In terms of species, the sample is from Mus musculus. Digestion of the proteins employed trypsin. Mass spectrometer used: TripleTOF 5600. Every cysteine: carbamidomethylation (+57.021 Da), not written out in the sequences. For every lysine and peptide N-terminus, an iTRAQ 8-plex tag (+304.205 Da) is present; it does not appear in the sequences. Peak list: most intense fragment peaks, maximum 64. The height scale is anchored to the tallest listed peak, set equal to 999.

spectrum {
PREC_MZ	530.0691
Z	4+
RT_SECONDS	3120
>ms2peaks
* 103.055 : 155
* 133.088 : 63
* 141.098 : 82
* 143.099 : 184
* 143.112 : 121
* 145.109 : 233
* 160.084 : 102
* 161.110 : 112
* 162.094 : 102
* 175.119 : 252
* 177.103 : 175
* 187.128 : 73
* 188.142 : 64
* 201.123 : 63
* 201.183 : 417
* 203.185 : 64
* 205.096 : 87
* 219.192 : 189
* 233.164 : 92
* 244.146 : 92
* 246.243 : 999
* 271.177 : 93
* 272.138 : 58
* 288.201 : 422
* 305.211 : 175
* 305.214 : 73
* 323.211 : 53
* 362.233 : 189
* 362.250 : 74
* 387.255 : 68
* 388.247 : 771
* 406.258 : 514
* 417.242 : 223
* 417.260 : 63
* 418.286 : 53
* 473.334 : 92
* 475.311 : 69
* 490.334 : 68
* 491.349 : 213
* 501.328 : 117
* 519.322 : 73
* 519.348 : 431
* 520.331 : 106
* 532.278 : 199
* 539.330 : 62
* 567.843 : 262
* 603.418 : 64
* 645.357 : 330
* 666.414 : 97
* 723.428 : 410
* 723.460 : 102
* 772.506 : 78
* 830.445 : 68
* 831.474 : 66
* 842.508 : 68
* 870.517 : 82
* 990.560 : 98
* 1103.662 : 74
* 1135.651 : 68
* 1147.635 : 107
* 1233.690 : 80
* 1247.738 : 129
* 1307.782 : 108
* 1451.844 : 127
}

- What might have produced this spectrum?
  1) TLFGFLGKIDELR (0.99)

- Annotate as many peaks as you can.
  175.119 = y1, 288.201 = y2, 417.242 = y3, 532.278 = y4, 645.357 = y5, 539.330 = y6++, 567.843 = y7++, 1247.738 = y8, 1451.844 = y10, 406.258 = b1, 519.348 = b2, 666.414 = b3, 723.428 = b4, 870.517 = b5, 271.177 = y2-NH3, 501.328 = b2-H2O, 842.508 = b10-NH3++, 491.349 = a2, 305.214 = intact tag